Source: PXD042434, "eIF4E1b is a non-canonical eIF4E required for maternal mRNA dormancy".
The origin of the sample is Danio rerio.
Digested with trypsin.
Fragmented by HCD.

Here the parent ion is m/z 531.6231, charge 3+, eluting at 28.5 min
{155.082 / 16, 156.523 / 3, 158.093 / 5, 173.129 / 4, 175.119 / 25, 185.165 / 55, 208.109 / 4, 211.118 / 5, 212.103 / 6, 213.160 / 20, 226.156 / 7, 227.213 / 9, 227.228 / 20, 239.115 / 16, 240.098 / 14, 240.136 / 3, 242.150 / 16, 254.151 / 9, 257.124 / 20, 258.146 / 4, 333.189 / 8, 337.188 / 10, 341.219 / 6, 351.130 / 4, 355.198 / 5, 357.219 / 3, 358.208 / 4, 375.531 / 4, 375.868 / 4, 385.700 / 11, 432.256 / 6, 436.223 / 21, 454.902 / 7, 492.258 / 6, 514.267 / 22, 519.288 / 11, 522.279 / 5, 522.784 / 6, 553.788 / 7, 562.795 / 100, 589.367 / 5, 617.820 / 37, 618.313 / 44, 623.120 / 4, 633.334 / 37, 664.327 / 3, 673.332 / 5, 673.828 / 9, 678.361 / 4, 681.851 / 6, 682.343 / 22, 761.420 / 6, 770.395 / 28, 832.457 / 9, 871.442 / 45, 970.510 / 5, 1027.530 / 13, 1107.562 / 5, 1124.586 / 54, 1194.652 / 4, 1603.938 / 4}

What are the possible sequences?
VLQQPGVTHNSVGTR [almost certain]

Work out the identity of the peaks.
internal PG = 155.08 | y1-NH3 = 158.09 | y1 = 175.12 | a2 = 185.17 | internal TH-CO = 211.12 | b2 = 213.16 | internal TH = 239.12 | internal GVT-H2O = 240.14 | internal LQ = 242.15 | internal PGV = 254.15 | internal QQ = 257.12 | internal GVT = 258.15 | y3 = 333.19 | b3 = 341.22 | internal PGVT = 355.20 | y7++ = 385.70 | y4 = 432.26 | y8++ = 436.22 | internal PGVTH = 492.26 | y10++ = 514.27 | y5 = 519.29 | y11-H2O++ = 553.79 | y11++ = 562.80 | y12-H2O++ = 617.82 | y12-NH3++ = 618.31 | y6 = 633.33 | y13-H2O++ = 681.85 | y13-NH3++ = 682.34 | y7 = 770.40 | y8 = 871.44 | y9 = 970.51 | y10 = 1027.53 | y11-NH3 = 1107.56 | y11 = 1124.59

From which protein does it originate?
Pyrroline-5-carboxylate reductase (pycr1b, F1RDD0), residues 290 to 304.